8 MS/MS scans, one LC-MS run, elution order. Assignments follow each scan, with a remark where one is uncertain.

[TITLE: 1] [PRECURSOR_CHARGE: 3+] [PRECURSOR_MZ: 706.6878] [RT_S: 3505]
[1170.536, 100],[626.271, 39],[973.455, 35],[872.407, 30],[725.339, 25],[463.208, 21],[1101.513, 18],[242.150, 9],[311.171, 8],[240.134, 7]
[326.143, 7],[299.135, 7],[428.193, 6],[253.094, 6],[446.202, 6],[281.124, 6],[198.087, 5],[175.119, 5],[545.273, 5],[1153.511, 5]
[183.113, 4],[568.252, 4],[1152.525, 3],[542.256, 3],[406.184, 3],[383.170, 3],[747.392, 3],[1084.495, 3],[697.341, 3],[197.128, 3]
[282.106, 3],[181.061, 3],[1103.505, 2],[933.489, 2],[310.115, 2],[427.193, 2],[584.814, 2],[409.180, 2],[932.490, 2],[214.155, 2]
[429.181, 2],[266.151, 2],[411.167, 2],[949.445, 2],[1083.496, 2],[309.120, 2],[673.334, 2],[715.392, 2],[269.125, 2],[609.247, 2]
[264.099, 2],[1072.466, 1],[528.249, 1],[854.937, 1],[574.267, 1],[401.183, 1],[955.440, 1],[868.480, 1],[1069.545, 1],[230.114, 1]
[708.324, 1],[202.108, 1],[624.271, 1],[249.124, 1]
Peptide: DHGVTNPIDVHLM[Oxidation]VSPVDR isolated at M+1 - fairly confident, 85% or anything else - doubtful, 15%
Calculated mass: 2116.0371 Da
Share of listed intensity explained: 7%
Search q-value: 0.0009
Protein: Ribulose-phosphate 3-epimerase (RPE, D8LBH8)
Peak labels: y1+ at 175.119 | b2+ at 253.094 | b3+ at 310.115 | b4+ at 409.180 | y10++ at 584.814 | b6+ at 624.271 | y13-CH4SO++ at 715.392 | y13++ at 747.392 | y15++ at 854.937 | y8+ at 932.490 | y8+ iso1 at 933.489 | b9+ at 949.445 | y9+ at 1069.545

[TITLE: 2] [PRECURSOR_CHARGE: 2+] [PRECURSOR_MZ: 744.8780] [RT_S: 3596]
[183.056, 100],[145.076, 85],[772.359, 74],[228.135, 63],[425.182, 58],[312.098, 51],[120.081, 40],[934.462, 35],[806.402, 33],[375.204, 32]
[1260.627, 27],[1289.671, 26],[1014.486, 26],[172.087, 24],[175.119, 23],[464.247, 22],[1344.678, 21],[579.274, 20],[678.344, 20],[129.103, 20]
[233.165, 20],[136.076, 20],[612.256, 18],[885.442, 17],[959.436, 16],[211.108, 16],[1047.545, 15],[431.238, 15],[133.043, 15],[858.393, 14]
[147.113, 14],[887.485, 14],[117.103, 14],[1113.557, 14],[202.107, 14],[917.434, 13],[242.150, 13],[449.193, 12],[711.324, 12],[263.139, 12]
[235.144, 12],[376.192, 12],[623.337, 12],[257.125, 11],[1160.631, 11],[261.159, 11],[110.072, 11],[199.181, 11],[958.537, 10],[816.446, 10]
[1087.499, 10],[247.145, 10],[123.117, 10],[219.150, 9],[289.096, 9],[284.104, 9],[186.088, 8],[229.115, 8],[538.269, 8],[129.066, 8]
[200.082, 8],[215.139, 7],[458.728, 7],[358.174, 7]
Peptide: VQFVEIPEDAQGR isolated at M+1 - confident, 99%
Calculated mass: 1486.7416 Da
Share of listed intensity explained: 28%
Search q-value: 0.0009
Protein: RRM domain-containing protein (Esi_0055_0022, D7G466)
Peak labels: immonium F at 120.081 | y1+ at 175.119 | b2-NH3+ at 211.108 | b2+ at 228.135 | AQG internal at 257.125 | b3-NH3+ at 358.174 | b3+ at 375.204 | y4+ at 431.238 | y7+ at 772.359 | y8+ at 885.442 | y9+ at 1014.486 | y10+ at 1113.557 | y11+ at 1260.627

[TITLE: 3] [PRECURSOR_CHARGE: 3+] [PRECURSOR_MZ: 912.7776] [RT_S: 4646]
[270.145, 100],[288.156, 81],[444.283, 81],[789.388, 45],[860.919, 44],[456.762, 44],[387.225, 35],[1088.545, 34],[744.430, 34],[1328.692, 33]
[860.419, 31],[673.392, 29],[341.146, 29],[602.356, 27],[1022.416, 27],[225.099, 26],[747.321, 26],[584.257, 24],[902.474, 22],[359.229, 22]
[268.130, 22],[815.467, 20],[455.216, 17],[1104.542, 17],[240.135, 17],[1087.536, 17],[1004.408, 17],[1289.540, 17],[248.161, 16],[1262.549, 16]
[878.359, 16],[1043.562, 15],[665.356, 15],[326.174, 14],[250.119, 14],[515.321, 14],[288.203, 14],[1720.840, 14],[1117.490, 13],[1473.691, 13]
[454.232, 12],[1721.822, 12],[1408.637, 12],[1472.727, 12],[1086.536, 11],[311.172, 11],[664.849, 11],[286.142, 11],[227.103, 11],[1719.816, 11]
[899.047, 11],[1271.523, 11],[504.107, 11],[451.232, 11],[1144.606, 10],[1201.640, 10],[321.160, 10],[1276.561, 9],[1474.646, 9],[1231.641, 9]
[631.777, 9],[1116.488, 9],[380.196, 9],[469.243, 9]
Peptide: SSLVPLDEEYMGSPSTMPAAASAPVTK - confident, 99%
Calculated mass: 2735.3034 Da
Share of listed intensity explained: 56%
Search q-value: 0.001
Protein: Mitochondrial Processing Peptidase alpha subunit (MPP, D8LCU2)
Peak labels: PAA internal at 240.135 | y2+ at 248.161 | PST-H2O internal at 268.130 | b3-H2O+ at 270.145 | PST internal at 286.142 | b3+ at 288.156 | PAAA internal at 311.172 | PLD internal at 326.174 | a4+ at 359.229 | b4+ at 387.225 | y4+ at 444.283 | PLDE internal at 455.216 | y10++ at 456.762 | PAAASA internal at 469.243 | y5+ at 515.321 | PLDEE internal at 584.257 | y6+ at 602.356 | y14++ at 664.849 | y14++ iso1 at 665.356 | y7+ at 673.392 | y8+ at 744.430 | PLDEEY internal at 747.321 | y9+ at 815.467 | y11+ at 1043.562 | y12+ at 1144.606 | y13+ at 1231.641 | y14+ at 1328.692 | b13+ at 1408.637

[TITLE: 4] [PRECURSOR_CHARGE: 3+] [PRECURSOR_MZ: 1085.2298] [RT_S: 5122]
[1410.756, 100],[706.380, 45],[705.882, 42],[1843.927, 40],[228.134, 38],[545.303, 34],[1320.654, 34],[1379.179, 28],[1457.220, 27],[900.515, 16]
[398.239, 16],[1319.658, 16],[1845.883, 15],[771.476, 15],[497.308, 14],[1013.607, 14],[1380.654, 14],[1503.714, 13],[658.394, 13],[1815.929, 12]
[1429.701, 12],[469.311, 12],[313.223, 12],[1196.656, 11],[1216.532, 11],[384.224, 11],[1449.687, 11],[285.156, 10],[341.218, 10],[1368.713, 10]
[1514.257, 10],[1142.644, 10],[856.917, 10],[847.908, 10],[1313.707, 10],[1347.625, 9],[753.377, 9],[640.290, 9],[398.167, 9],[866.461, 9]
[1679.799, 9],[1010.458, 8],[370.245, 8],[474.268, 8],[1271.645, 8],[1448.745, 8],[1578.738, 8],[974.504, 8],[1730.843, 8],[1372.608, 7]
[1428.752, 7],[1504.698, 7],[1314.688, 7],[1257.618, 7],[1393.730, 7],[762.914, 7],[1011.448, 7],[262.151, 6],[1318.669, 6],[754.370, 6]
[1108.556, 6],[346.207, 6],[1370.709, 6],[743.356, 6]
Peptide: AGVIGVSEDVIRGDC[Propionamide]STLPGNELELIAQQAK - leaning, 70% or anything else - doubtful, 30%
Peak labels: b3+ at 228.134 | a4+ at 313.223 | b4+ at 341.218 | y3+ at 346.207 | a5+ at 370.245 | PGNE internal at 398.167 | b5+ at 398.239 | a6+ at 469.311 | y4+ at 474.268 | b6+ at 497.308 | y5+ at 545.303 | PGNELE internal at 640.290 | y6+ at 658.394 | y13++ at 705.882 | y13++ iso1 at 706.380 | y7+ at 771.476 | b17-H2O++ at 856.917 | y8+ at 900.515 | y9+ at 1013.607 | y10+ at 1142.644 | b12+ at 1196.656 | y12+ at 1313.707 | b14+ at 1368.713 | y25++ at 1379.179 | y13-NH3+ at 1393.730 | y13+ at 1410.756 | y27++ at 1457.220 | b17+ at 1730.843 | a18+ at 1815.929 | b18+ at 1843.927

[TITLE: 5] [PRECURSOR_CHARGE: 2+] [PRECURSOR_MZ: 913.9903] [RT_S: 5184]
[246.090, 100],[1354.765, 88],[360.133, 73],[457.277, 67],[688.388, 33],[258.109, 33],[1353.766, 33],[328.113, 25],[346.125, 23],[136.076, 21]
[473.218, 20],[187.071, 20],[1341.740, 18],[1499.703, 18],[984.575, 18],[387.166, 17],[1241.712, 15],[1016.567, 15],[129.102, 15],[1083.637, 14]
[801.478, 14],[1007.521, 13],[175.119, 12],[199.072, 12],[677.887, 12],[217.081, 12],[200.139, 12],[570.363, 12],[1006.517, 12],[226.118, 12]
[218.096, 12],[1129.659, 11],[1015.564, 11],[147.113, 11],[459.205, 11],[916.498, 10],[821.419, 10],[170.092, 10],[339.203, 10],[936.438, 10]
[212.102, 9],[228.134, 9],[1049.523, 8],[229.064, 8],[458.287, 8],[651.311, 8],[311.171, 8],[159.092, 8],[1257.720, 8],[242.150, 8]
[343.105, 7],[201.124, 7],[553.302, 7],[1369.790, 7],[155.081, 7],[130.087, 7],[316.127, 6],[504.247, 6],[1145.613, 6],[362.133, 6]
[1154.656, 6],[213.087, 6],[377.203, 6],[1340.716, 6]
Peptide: NMNLPGAIVDLPTLTEK isolated at M+1 - confident, 99%
Calculated mass: 1824.9655 Da
Share of listed intensity explained: 47%
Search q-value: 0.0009
Protein: Pyruvate kinase (Esi_0349_0012, D7FYR2)
Peak labels: y1-H2O+ at 129.102 | y1-NH3+ at 130.087 | y1+ at 147.113 | a2+ at 218.096 | PGA internal at 226.118 | b2-NH3+ at 229.064 | GAI internal at 242.150 | b2+ at 246.090 | LPGA internal at 339.203 | b3-NH3+ at 343.105 | b3+ at 360.133 | y3+ at 377.203 | b4+ at 473.218 | PGAIVD internal at 553.302 | y6+ at 688.388 | y7+ at 801.478 | y8+ at 916.498 | y9+ at 1015.564 | y9+ iso1 at 1016.567 | y13+ at 1353.766 | y13+ iso1 at 1354.765

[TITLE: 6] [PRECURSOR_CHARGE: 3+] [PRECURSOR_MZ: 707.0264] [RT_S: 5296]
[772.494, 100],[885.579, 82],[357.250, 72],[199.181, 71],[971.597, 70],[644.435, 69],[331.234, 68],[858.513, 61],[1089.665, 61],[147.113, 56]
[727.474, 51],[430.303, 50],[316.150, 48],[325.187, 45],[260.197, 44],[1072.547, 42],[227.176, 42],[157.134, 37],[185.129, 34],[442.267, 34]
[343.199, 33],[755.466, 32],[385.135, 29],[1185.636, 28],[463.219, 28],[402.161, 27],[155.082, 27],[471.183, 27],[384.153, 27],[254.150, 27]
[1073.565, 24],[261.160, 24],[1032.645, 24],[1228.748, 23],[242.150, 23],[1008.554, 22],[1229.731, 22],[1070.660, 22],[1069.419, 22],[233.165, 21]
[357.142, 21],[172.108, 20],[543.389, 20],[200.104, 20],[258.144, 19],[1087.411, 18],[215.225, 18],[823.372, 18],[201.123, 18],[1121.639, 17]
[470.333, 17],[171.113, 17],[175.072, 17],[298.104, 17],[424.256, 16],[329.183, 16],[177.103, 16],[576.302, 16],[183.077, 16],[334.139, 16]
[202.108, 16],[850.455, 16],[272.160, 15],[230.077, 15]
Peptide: QADSPGSNN[Deamidated]GTGFLQTLVALK - leaning, 80% or QADSPGSN[Deamidated]NGTGFLQTLVALK - doubtful, 15%
Localization is not certain.
Protein: Phosphoribulokinase (PRK, D8LBI0)
Peak labels (first sequence): y1+ at 147.113 | PG internal at 155.082 | AL-CO internal at 157.134 | VA internal at 171.113 | a2+ at 172.108 | b2-NH3+ at 183.077 | AL internal at 185.129 | b2+ at 200.104 | NN[Deamidated] internal at 230.077 | FL-CO internal at 233.165 | LQ internal at 242.150 | y2+ at 260.197 | FL internal at 261.160 | b3-NH3+ at 298.104 | LQT-H2O internal at 325.187 | y3+ at 331.234 | LQT internal at 343.199 | DSPG internal at 357.142 | b4-H2O+ at 384.153 | b4-NH3+ at 385.135 | b4+ at 402.161 | y4+ at 430.303 | QTLV internal at 442.267 | PGSNN[Deamidated] internal at 471.183 | y5+ at 543.389 | y6+ at 644.435 | y7-NH3+ at 755.466 | y7+ at 772.494 | y17-H2O++ at 850.455 | y8+ at 885.579 | y9+ at 1032.645 | b12-H2O+ at 1069.419 | y10+ at 1089.665 | y12-H2O+ at 1229.731

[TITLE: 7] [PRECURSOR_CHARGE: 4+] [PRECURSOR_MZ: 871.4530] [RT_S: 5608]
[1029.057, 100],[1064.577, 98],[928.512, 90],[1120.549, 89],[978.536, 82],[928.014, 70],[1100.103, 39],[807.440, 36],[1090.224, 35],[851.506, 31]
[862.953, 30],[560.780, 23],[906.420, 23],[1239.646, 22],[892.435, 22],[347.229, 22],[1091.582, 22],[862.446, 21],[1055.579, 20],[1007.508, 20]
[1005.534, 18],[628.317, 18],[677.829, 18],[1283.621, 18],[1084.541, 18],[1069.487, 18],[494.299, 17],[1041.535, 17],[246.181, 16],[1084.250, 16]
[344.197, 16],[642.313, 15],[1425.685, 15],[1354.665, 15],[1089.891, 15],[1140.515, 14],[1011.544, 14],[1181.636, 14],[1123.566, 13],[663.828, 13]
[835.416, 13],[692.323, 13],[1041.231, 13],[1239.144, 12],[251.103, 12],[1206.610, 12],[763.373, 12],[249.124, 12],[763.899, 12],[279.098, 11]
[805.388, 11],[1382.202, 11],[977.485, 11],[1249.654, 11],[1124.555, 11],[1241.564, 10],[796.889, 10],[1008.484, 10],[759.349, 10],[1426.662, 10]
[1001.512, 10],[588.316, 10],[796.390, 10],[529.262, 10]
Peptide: LTFTEKDGIDYAATTIQSNYERIPFLFTVK isolated at M+1 - confident, 99%
Calculated mass: 3480.7817 Da
Share of listed intensity explained: 74%
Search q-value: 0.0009
Protein: Manganese stabilising protein (PsbO, D8LG03)
Peak labels: y2+ at 246.181 | TF internal at 249.124 | DY-CO internal at 251.103 | DY internal at 279.098 | b3-H2O+ at 344.197 | y3+ at 347.229 | y4+ at 494.299 | b10++ at 560.780 | b11++ at 642.313 | b12++ at 677.829 | b15-H2O++ at 805.388 | y13++ at 807.440 | b7+ at 835.416 | y7+ at 851.506 | y14-NH3++ at 862.953 | b8+ at 892.435 | y15++ at 928.014 | y15++ iso1 at 928.512 | y16++ at 978.536 | b9+ at 1005.534 | y17++ at 1029.057 | y18-H2O++ at 1055.579 | y18++ at 1064.577 | y28+++ at 1089.891 | y28+++ iso1 at 1090.224 | y19-NH3++ at 1091.582 | y19++ at 1100.103 | b10+ at 1120.549 | y29+++ at 1123.566 | y20++ at 1181.636 | y21++ at 1239.144 | y21++ iso1 at 1239.646 | b11+ at 1283.621 | b12+ at 1354.665 | b13+ at 1425.685

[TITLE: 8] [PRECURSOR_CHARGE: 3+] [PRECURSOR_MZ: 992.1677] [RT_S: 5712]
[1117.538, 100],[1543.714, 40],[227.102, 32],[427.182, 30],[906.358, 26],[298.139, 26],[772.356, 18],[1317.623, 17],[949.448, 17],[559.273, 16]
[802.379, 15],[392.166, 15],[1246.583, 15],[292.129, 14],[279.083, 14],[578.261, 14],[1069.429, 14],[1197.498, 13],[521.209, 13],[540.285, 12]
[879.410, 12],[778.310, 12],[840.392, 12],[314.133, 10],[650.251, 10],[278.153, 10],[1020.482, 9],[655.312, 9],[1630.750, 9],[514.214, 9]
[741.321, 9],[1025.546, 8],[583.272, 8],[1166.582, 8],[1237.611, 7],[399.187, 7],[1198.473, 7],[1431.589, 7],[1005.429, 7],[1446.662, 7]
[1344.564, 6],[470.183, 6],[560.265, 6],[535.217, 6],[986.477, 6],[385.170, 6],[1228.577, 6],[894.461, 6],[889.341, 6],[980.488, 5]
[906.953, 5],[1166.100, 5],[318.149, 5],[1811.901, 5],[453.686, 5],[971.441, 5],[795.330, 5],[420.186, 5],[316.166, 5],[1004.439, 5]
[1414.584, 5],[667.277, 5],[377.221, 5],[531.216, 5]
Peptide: unknown

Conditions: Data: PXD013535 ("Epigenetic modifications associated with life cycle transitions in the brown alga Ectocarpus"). The sample was taken from Ectocarpus siliculosus. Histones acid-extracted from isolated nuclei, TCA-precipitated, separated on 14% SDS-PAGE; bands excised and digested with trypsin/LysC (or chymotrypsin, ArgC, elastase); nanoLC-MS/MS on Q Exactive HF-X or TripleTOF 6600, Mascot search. Conditions of this sample: strain: Ec32; material: histones from isolated nuclei; extract: acid-extracted histones, SDS-PAGE gel band, protease digest. The peptides come from proteins digested with trypsin. The instrument in this experiment was Q Exactive HF-X; ions were fragmented by HCD.